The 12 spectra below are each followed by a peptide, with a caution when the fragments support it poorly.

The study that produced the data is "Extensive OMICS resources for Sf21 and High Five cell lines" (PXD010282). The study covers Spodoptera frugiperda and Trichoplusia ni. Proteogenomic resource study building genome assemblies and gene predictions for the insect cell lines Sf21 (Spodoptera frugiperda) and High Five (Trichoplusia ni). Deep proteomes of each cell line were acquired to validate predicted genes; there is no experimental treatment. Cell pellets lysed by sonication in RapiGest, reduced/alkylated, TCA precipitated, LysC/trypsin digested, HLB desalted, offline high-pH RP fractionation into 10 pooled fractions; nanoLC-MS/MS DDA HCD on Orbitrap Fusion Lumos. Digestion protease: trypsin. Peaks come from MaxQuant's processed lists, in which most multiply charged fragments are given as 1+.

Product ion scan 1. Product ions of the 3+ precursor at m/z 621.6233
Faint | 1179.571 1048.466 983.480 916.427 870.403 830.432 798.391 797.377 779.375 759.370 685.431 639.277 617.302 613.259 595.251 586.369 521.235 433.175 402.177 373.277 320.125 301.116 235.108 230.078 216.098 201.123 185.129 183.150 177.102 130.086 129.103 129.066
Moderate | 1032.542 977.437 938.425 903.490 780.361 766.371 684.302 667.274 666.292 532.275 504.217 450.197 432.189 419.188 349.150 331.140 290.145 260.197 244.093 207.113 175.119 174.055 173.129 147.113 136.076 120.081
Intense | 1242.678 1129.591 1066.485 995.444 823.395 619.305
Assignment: YANTYAIAGDGFSIEDR (secure, 99%)
Labelled peaks: 175.119: y1; 290.145: y2; 419.188: y3; 532.275: y4; 619.305: y5; 766.371: y6; 823.395: y7; 938.425: y8; 995.444: y9; 1066.485: y10; 1179.571: y11; 235.108: b2; 349.150: b3; 450.197: b4; 613.259: b5; 684.302: b6; 797.377: b7; 977.437: y9-H2O; 1048.466: y10-H2O; 617.302: y12-NH3++; 331.140: b3-H2O; 432.189: b4-H2O; 433.175: b4-NH3; 595.251: b5-H2O; 666.292: b6-H2O; 667.274: b6-NH3; 779.375: b7-H2O; 780.361: b7-NH3; 207.113: a2; 129.066: internal AG; 173.129: internal SI-CO; 185.129: internal AI; 201.123: internal SI; 216.098: internal NT; 230.078: internal GDG; 244.093: internal AGD; 301.116: internal AGDG; 320.125: internal DGF; 120.081: Imm-F; 136.076: Imm-Y

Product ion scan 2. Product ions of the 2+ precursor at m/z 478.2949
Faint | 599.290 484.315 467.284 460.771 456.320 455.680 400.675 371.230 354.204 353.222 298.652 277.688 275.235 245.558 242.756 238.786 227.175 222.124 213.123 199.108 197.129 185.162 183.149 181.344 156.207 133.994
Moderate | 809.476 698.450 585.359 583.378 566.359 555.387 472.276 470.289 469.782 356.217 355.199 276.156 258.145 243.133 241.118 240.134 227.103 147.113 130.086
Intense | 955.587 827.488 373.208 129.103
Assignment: KEIIVPEK (probable, 90%)
Labelled peaks: 147.113: y1; 276.156: y2; 373.208: y3; 472.276: y4; 585.359: y5; 698.450: y6; 827.488: y7; 258.145: b2; 371.230: b3; 484.315: b4; 583.378: b5; 809.476: b7; 129.103: y1-H2O; 130.086: y1-NH3; 355.199: y3-H2O; 240.134: b2-H2O; 241.118: b2-NH3; 353.222: b3-H2O; 354.204: b3-NH3; 467.284: b4-NH3; 566.359: b5-NH3; 456.320: a4; 555.387: a5; 469.782: parent-NH3++; 955.587: parent; 197.129: internal VP; 199.108: internal PE-CO; 227.103: internal PE; 227.175: internal II; 243.133: internal EI; 356.217: internal EII

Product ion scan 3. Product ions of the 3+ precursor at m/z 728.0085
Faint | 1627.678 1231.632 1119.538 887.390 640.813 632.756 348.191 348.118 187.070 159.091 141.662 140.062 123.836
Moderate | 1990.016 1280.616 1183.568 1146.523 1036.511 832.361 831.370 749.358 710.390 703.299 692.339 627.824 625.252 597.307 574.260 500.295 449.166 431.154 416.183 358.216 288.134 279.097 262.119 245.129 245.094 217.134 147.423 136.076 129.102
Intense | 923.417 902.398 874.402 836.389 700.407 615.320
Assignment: RSGSGEEQAPFLSSGGSSQASR (probable, 90%)
Labelled peaks: 692.339: y7; 749.358: y8; 836.389: y9; 923.417: y10; 1036.511: y11; 1183.568: y12; 1280.616: y13; 640.813: y13++; 574.260: b6; 703.299: b7; 831.370: b8; 416.183: b8++; 902.398: b9; 1146.523: b11; 245.129: y2-NH3; 874.402: a9; 348.191: internal FLS; 358.216: internal PFL

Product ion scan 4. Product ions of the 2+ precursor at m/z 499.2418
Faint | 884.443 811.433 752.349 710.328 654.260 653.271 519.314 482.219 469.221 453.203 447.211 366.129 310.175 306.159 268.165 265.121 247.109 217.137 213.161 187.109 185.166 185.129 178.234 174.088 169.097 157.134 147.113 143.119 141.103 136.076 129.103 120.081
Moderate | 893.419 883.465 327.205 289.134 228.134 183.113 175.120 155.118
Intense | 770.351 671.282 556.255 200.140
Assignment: NLVDSYMR (secure, 99%)
Labelled peaks: 175.120: y1; 306.159: y2; 469.221: y3; 556.255: y4; 671.282: y5; 770.351: y6; 228.134: b2; 327.205: b3; 289.134: y2-NH3; 653.271: y5-H2O; 654.260: y5-NH3; 310.175: b3-NH3; 200.140: a2; 185.166: internal LV-CO; 213.161: internal LV; 366.129: internal DSY; 136.076: Imm-Y

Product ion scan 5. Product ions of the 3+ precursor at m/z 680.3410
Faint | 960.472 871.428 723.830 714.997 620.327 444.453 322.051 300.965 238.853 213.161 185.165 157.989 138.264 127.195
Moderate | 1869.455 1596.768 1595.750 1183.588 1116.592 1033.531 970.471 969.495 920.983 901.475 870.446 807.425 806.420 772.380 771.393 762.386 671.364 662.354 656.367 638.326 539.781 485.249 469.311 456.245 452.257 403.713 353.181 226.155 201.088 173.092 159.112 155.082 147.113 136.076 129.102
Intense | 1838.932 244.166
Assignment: AEPERGPTPAYVDSLPDPK (secure, 99%)
Labelled peaks: 147.113: y1; 244.166: y2; 456.245: y4; 656.367: y6; 771.393: y7; 870.446: y8; 1033.531: y9; 871.428: y16++; 1838.932: y17; 201.088: b2; 129.102: y1-H2O; 226.155: y2-H2O; 1183.588: y11-H2O; 173.092: a2; 155.082: internal GP; 353.181: internal GPTP; 638.326: internal PERGPT; 136.076: Imm-Y

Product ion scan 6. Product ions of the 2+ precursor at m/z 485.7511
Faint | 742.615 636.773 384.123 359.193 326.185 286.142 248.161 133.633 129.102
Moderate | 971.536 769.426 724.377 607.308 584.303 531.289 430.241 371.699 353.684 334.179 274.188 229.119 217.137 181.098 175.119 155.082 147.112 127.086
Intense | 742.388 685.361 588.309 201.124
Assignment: DLGPGTSPAR (secure, 99%)
Labelled peaks: 175.119: y1; 430.241: y4; 531.289: y5; 588.309: y6; 685.361: y7; 742.388: y8; 371.699: y8++; 229.119: b2; 286.142: b3; 326.185: y3-NH3; 334.179: y7-H2O++; 724.377: y8-H2O; 201.124: a2; 127.086: internal GP-CO; 155.082: internal GP

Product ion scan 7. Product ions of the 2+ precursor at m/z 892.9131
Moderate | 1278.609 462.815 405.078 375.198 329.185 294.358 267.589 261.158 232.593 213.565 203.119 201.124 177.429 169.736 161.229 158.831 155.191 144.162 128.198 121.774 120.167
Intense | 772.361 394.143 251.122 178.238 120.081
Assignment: FMDLDTVTC[Carbamidomethyl]EVVNNK (probable, 90%)
Labelled peaks: 261.158: y2; 375.198: y3; 1278.609: y11; 394.143: b3; 251.122: a2; 201.124: internal TV; 120.081: Imm-F

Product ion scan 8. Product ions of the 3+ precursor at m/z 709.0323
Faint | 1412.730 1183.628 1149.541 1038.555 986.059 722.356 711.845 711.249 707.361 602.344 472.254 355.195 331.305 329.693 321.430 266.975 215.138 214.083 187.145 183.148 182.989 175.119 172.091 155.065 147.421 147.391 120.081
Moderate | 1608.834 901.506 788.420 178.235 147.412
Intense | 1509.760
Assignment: GSSATIVPTEGSHIWGAIWR (probable, 90%)
Labelled peaks: 175.119: y1; 602.344: y5; 788.420: y6; 901.506: y7; 1038.555: y8; 1509.760: y13; 1608.834: y14; 214.083: b3-H2O; 187.145: internal TI-CO; 215.138: internal TI

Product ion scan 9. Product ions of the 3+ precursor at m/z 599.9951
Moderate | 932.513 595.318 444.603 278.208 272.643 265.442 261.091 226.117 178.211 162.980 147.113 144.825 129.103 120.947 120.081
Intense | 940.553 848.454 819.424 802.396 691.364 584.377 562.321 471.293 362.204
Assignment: KHEVTIASLQESLSQK (probable, 90%)
Labelled peaks: 147.113: y1; 362.204: y3; 562.321: y5; 691.364: y6; 819.424: y7; 932.513: y8; 595.318: b5; 129.103: y1-H2O; 802.396: y7-NH3; 848.454: b8-H2O

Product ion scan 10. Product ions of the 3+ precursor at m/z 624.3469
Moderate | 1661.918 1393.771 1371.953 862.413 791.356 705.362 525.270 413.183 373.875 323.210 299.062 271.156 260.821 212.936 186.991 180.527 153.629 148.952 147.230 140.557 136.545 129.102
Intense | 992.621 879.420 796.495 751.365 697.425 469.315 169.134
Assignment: IPGQEPEQPVVVEPPKK (probable, 90%)
Labelled peaks: 469.315: y4; 697.425: y6; 796.495: y7; 992.621: y9; 525.270: b5; 751.365: b7; 879.420: b8; 129.102: y1-H2O; 323.210: internal PPK

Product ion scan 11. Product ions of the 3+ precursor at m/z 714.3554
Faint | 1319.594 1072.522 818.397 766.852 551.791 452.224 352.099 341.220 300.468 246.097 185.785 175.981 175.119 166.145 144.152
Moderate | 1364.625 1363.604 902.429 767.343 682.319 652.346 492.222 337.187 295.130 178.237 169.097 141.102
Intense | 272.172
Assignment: VAPAPAPADAHAPDHAPAPDPR (uncertain, 60%)
Labelled peaks: 175.119: y1; 272.172: y2; 652.346: y6; 1072.522: y10; 141.102: internal AP-CO; 169.097: internal AP; 337.187: internal APAP; 492.222: internal PADAH

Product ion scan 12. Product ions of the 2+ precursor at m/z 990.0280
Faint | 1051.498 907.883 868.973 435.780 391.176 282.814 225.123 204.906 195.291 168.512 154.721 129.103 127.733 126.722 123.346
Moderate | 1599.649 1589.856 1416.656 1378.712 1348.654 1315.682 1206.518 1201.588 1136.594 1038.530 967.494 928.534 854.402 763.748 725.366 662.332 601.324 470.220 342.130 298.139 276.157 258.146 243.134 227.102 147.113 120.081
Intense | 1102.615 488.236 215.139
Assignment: ELFPEANLHTIIIPDEK (secure, 99%)
Labelled peaks: 147.113: y1; 276.157: y2; 391.176: y3; 488.236: y4; 601.324: y5; 928.534: y8; 1589.856: y14; 868.973: y15++; 243.134: b2; 1378.712: b12; 129.103: y1-H2O; 258.146: y2-H2O; 470.220: y4-H2O; 225.123: b2-H2O; 215.139: a2; 227.102: internal PE; 298.139: internal PEA; 342.130: internal PDE; 120.081: Imm-F